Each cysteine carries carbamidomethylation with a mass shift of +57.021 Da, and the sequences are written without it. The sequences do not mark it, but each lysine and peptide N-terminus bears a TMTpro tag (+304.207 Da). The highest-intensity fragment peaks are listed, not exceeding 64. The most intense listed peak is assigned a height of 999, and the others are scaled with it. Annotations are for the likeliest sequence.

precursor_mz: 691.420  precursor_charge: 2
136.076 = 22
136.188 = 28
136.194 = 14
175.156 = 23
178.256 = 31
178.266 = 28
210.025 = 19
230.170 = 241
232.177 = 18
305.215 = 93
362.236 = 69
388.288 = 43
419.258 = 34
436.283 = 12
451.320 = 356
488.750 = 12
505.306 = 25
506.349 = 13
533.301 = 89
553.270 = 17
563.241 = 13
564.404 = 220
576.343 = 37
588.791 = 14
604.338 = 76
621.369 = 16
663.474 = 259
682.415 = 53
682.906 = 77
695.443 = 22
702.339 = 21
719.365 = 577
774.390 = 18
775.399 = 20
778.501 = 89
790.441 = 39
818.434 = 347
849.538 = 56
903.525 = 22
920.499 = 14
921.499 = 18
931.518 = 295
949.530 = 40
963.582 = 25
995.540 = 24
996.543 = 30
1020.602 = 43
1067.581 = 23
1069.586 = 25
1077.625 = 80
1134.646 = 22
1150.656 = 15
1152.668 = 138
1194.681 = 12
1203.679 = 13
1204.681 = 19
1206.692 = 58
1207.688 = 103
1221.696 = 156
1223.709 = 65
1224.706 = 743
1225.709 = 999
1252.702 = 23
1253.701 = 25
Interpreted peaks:
m/z 305.22: tag ion
m/z 362.24: b1
m/z 419.26: b2
m/z 451.32: y1
m/z 505.31: a3
m/z 533.30: b3
m/z 564.40: y2
m/z 576.34: a4
m/z 604.34: b4
m/z 663.47: y3
m/z 682.42: p-H2O^2
m/z 682.91: p-NH3^2
m/z 702.34: b5-NH3
m/z 719.37: b5
m/z 778.50: y4
m/z 790.44: a6
m/z 818.43: b6
m/z 849.54: y5
m/z 903.53: a7
m/z 931.52: b7
m/z 963.58: y6
m/z 1020.60: y7
Assignment: GGNADVLK
Conf.: 99%
Mods: only the fixed ones
Chemical formula: C48[13C]14H106N12[15N]4O18
Matched intensity: 47%
Bond coverage: 7 of 7
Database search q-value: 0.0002
Protein match: Ankyrin repeat domain-containing protein 1 (Ankrd1, Q9CR42)

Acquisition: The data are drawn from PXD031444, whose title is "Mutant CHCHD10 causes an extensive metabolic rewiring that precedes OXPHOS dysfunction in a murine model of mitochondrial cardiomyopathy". The sample was obtained from Mus musculus. Enzyme used for proteolysis: trypsin. The spectra come from Orbitrap Fusion Lumos, and fragmentation was by HCD.